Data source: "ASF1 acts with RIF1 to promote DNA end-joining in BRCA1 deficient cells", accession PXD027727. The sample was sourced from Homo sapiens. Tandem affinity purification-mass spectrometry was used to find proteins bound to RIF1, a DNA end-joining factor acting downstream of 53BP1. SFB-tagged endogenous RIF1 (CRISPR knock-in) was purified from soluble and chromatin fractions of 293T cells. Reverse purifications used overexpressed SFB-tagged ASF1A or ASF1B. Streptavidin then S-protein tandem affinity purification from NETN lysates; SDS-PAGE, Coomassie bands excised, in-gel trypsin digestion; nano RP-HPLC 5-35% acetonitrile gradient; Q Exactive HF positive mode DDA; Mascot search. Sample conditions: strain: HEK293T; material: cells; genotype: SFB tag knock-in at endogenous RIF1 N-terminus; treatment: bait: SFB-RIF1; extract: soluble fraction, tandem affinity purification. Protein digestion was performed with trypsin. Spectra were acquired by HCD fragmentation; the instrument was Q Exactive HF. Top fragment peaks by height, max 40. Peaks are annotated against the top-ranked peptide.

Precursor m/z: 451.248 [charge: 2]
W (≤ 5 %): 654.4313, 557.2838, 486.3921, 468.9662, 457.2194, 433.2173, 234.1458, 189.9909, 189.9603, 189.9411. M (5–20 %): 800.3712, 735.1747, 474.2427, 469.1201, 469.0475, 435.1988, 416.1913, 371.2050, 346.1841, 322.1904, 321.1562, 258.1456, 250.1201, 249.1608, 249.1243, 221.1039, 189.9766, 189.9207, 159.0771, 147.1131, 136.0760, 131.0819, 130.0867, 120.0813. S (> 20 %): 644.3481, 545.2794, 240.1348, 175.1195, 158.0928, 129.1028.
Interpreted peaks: 175.1195 -> y1 | 545.2794 -> y6 | 644.3481 -> y7 | 240.1348 -> b3-H2O | 158.0928 -> y1-NH3 | 159.0771 -> b2 | 474.2427 -> y5 | 346.1841 -> y4 | 258.1456 -> b3 | 131.0819 -> a2 | 457.2194 -> y5-NH3
Likeliest peptide: GTVVAQGGGR [high, 99%]
Calculated monoisotopic mass: 900.4777 Da
Explained intensity: 53%
Backbone bonds with an ion: 6 of 9
Organism: Homo sapiens
Neutral mass: 900.481 Da
Order not fixed by the main ion series: G1-T2